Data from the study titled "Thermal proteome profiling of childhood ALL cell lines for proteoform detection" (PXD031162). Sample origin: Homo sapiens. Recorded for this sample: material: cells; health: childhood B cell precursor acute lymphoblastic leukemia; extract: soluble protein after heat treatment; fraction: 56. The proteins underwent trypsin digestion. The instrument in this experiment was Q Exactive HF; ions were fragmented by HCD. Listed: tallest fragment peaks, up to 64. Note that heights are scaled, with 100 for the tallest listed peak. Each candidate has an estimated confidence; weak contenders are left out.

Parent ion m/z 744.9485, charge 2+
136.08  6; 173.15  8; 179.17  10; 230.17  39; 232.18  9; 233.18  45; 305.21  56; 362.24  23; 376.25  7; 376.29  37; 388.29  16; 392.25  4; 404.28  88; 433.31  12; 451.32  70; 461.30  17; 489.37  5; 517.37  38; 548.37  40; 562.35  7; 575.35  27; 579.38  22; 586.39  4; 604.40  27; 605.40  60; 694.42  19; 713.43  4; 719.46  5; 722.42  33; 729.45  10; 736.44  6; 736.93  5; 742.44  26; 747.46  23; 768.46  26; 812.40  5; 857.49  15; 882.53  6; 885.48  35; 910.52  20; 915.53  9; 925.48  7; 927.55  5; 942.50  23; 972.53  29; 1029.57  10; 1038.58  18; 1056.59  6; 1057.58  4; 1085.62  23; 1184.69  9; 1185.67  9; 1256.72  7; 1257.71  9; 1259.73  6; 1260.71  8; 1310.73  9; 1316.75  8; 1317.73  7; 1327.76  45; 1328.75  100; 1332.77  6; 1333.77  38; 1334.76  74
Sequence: [+304.2071]-VISE[+14.0157]YQK[+304.2071], very likely, 90%
Modified residues: a TMTpro tag on the N-terminus, methylation on E4 and a TMTpro tag on K7
Molecular formula: C56[13C]14H115N11[15N]4O19
Calculated mass: 1487.8845 Da
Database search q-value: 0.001
Measured neutral mass: 1487.882 Da
Stretches of unproven order: none
Matched peaks: imm(Y) at 136.08; intact tag at 305.21; a(1) at 376.29; b(1) at 404.28; y(1)-H2O at 433.31; y(1) at 451.32; a(2) at 489.37; b(2) at 517.37; y(2)-NH3 at 562.35; y(2) at 579.38; b(3)-H2O at 586.39; b(3) at 604.40; a(4) at 719.46; b(4)-H2O at 729.45; precursor-NH3^2 at 736.44; y(3) at 742.44; b(4) at 747.46; a(5) at 882.53; b(5) at 910.52; y(5) at 972.53; b(6) at 1038.58; y(6) at 1085.62